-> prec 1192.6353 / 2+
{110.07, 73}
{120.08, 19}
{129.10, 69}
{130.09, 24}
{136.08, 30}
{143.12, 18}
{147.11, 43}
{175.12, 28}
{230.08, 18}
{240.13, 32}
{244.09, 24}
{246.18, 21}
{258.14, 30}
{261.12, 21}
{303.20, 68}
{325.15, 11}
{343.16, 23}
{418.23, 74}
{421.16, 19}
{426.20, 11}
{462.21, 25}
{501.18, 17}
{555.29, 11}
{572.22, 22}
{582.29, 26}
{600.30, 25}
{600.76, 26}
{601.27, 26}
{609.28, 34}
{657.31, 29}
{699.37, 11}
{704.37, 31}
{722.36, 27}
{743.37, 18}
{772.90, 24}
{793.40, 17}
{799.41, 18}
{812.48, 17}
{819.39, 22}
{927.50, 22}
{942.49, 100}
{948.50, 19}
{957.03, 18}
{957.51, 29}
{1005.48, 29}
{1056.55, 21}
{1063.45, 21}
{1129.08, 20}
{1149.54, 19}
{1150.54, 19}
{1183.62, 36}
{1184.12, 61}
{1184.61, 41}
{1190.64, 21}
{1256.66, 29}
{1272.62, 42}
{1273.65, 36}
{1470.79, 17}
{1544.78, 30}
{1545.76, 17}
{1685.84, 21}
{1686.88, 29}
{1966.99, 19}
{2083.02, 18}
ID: VSAVDQVSQTISLTRPFHN(deam)GVK
ID confidence: 0.99
PTMs: deamidation on N19 | Chemical formula: C104H170N30O34 | Theoretical neutral mass: 2383.2496 Da | Precursor error: +2.7 ppm | Explained intensity: 41% | Bonds covered: 12 of 21
Peak assignments:
y1: 147.11
y2: 246.18
y3: 303.20
y4: 418.23
y5: 555.29
y7: 799.41
y9: 1056.55
y11: 1256.66
y13: 1470.79
b3: 258.14
b6: 600.30
b7: 699.37
y1-H2O: 129.10
y1-NH3: 130.09
y17-NH3 2+: 948.50
b3-H2O: 240.13
b6-H2O: 582.29
parent-H2O 2+: 1183.62
parent-NH3 2+: 1184.12
int(VDQ): 343.16
imm(H): 110.07
imm(F): 120.08

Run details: organism=Homo sapiens. Fragmentation technique: HCD.